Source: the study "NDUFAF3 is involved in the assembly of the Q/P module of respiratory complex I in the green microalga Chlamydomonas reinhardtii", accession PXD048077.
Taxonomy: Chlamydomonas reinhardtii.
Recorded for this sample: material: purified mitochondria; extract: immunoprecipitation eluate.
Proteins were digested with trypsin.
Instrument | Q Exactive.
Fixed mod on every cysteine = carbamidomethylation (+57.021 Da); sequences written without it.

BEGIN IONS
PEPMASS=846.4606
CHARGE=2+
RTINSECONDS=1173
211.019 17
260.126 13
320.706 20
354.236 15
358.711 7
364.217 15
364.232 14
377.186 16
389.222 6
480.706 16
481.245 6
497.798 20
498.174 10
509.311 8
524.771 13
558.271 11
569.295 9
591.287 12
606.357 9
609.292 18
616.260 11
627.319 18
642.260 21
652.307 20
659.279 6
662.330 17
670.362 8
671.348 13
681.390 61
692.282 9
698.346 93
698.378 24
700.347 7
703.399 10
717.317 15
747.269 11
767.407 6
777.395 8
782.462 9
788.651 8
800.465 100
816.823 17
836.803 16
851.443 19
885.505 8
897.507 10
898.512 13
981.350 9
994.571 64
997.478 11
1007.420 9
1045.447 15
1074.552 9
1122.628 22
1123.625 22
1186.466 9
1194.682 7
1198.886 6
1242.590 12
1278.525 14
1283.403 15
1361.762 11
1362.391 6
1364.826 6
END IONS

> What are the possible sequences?
1. STAAPAAGAPPPPPPPPAK (prob. 99%)

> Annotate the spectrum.
- y5, 509.311
- y6, 606.357
- y8, 800.465
- y9, 897.507
- y10, 994.571
- y10 2+, 497.798
- y12, 1122.628
- y15, 1361.762
- y15 2+, 681.390
- b3, 260.126
- b8, 627.319
- b9, 698.346
- b6-H2O, 481.245
- b8-H2O, 609.292
- b10-H2O, 777.395
- internal PPPP, 389.222
- y12 isotope, 1123.625

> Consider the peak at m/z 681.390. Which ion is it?
The ion observed at m/z 681.390 is y15 2+. It represents the last 15 residues (PAAGAPPPPPPPPAK), charge 2+.

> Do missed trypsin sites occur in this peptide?
No missed sites.

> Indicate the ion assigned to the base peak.
At m/z 800.465 the ion is y8, which denotes the last 8 residues (PPPPPPAK), charge 1+.

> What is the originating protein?
NADH dehydrogenase [ubiquinone] flavoprotein 1, mitochondrial (CHLRE_10g422600v5, A8ICJ1), residues 32 to 50; the same sequence is also encoded elsewhere (other genes: 1).